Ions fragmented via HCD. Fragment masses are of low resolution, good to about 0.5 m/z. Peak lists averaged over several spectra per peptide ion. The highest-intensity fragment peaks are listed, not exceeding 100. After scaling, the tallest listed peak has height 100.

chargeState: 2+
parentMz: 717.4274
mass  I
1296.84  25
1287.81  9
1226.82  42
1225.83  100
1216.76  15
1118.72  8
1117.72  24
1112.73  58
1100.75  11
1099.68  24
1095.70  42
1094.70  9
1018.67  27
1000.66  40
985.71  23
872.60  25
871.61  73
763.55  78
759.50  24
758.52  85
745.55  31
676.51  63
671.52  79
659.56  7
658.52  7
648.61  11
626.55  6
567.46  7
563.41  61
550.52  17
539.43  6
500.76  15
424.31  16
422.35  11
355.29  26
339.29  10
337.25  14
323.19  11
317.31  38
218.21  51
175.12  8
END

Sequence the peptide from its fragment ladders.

Precursor neutral mass is 1432.840 Da (m/z 717.4274, charge state 2+).

y series read C-terminus first; origin at water plus a proton (19.018):
y2 218.21: +199.19 = a mass that would fit A + K/Q
y3 317.31: +99.10 = V
y ion 671.52: +354.21 = a stretch of undetermined residues
y ion 758.52: +87.00 = S
y ion 871.61: +113.09 = L/I
y ion 1112.73: +241.12 = a mass that would fit K/Q + L/I
y ion 1225.83: +113.10 = L/I
y ion 1296.84: +71.01 = A
Gap between the last y ion and the whole peptide (MH+): 137.01 = H

The b-ion series, read from the N-terminus, with a start of 1.007 (one proton):
b ion 563.41: +562.40 = a stretch of undetermined residues
b ion 676.51: +113.10 = L/I
b ion 763.55: +87.04 = S
b ion 1018.67: +255.12 = a mass that would fit R + V
b ion 1117.72: +99.05 = V
b ion 1216.76: +99.04 = V
b ion 1287.81: +71.05 = A
Delta mass, final b ion to full peptide (MH+ minus water): 128.03 = K/Q

Partial sequence: HAL[gap 241.12]LS[gap 255.12]VVA(K/Q). L stands for leucine or isoleucine, which have the same mass.

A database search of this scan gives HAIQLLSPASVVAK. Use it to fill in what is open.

QL accounts for the 241.12 gap (calc. 241.143).
PAS accounts for the 255.12 gap (calc. 255.122).
Peptide mass: 1432.840 Da (calculated).

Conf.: almost certain, 99%
Ions assigned:
218.21: y(2)
317.31: y(3)
671.52: y(7)
758.52: y(8)
871.61: y(9)
1112.73: y(11)
1225.83: y(12)
1296.84: y(13)
563.41: b(5)
676.51: b(6)
763.55: b(7)
1018.67: b(10)
1117.72: b(11)
1216.76: b(12)
1287.81: b(13)
1094.70: y(11)-H2O
1095.70: y(11)-NH3
658.52: b(6)-H2O
745.55: b(7)-H2O
1000.66: b(10)-H2O
1099.68: b(11)-H2O
550.52: b(11)-H2O++
422.35: a(4)
759.50: y(8) iso1
872.60: y(9) iso1
1100.75: b(11)-H2O iso1
1118.72: b(11) iso1
1226.82: y(12) iso1